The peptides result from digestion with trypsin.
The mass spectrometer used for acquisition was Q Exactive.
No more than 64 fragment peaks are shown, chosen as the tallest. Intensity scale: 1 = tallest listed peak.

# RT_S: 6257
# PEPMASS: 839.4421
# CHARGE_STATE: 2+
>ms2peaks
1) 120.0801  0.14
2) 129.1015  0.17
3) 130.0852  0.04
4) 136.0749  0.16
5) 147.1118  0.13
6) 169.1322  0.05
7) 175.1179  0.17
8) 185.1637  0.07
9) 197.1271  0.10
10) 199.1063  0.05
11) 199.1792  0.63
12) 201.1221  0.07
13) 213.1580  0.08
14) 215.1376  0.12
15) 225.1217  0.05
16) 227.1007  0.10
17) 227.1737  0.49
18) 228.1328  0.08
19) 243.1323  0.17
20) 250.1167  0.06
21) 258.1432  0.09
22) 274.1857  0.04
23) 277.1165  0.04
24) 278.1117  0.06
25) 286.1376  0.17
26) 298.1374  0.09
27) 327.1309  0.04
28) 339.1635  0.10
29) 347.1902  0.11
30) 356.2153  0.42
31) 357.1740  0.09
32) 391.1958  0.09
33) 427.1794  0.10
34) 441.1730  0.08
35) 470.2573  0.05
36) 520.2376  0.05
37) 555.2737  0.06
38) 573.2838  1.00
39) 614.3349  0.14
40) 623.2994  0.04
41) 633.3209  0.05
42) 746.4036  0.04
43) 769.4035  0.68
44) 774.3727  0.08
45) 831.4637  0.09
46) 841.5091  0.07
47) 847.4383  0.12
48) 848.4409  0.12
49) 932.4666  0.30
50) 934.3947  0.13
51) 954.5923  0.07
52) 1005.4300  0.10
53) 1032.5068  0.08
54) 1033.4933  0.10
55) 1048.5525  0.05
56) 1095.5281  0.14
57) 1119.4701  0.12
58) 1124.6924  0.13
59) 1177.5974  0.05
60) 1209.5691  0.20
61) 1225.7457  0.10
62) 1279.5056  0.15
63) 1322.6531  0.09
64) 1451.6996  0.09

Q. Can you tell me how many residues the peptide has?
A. The peptide is 14 residues long.

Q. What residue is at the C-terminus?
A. Lysine (K)

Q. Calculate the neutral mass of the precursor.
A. Subtract 1.00728 from the m/z and multiply the result by 2: 1676.870 Da.

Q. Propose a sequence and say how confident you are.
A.
* IIEINYYPVPEAEK 99%

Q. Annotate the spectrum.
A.
mz,ion
129.1015,y1-H2O
130.0852,y1-NH3
136.0749,Y immonium
147.1118,y1
169.1322,internal PV-CO
197.1271,internal PV
199.1063,internal PE-CO
199.1792,a2
215.1376,internal IE-CO
225.1217,internal IE-H2O
227.1007,internal PE
227.1737,b2
228.1328,internal IN
243.1323,internal IE
250.1167,internal NY-CO
258.1432,y2-H2O
278.1117,internal NY
298.1374,internal PEA
327.1309,internal YY
339.1635,internal EIN-H2O
347.1902,y3
356.2153,b3
357.1740,internal EIN
391.1958,internal INY
427.1794,internal PEAE
441.1730,internal NYY
470.2573,internal IEIN
520.2376,internal EINY
555.2737,y5-H2O
573.2838,y5
623.2994,internal PVPEAE
746.4036,b6
769.4035,y7
774.3727,y13-NH3^2
932.4666,y8
1095.5281,y9
1209.5691,y10
1322.6531,y11
1451.6996,y12

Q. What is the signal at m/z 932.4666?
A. The peak at m/z 932.4666 is the ion y8, which here means the last 8 residues (YPVPEAEK), charge 1+.

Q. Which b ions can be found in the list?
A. b2, b3 and b6.